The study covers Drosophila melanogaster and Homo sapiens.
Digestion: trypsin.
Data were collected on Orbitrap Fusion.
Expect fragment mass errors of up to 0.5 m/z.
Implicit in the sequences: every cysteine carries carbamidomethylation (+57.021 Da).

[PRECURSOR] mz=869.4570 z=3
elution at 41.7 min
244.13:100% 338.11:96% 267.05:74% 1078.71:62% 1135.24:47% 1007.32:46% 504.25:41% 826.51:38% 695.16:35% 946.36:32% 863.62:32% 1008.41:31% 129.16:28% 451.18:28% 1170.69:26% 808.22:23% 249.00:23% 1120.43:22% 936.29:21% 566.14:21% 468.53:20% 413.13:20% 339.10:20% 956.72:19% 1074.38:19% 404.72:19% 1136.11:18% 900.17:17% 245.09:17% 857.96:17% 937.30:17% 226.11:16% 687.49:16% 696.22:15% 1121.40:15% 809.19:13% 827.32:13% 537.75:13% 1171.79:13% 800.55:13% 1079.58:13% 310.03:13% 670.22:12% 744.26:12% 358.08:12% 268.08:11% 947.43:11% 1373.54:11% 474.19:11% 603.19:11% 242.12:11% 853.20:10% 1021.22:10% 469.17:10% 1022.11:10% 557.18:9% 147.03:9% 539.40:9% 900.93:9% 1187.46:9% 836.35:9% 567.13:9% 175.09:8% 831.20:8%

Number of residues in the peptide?
Residue count: 23.

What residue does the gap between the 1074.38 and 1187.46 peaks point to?
The step is 113.08; leucine or isoleucine (L/I) has residue mass 113.08 and matches it.

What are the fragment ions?
147.03 y1 | 244.13 y2 | 474.19 y4 | 603.19 y5 | 946.36 y8 | 1074.38 y9 | 537.75 y9++ | 1187.46 y10 | 1373.54 y12 | 687.49 y12++ | 744.26 y13++ | 800.55 y14++ | 836.35 y15++ | 900.17 y16++ | 956.72 y17++ | 1021.22 y18++ | 1078.71 y19++ | 1135.24 y20++ | 1170.69 y21++ | 826.51 y22+++ | 267.05 b2 | 338.11 b3 | 451.18 b4 | 566.14 b5 | 695.16 b6 | 808.22 b7 | 404.72 b7++ | 936.29 b8 | 468.53 b8++ | 1007.32 b9 | 504.25 b9++ | 1120.43 b10 | 249.00 b2-H2O | 310.03 a3 | 226.11 b4++ or y2-H2O | 863.62 p-H2O+++ | 567.13 b5 M+1 | 696.22 b6 M+1 | 809.19 b7 M+1 | 947.43 y8 M+1 | 1008.41 b9 M+1 | 1121.40 b10 M+1

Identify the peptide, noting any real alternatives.
[+42.0106]-SHAIDELQAIIADLKTELETEPK - firm, 99%

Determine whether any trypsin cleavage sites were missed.
1 (after K15).

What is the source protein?
Ubiquitin-like modifier-activating enzyme 5 (Uba5, Q9VYY3, Drosophila melanogaster), residues 2 to 24.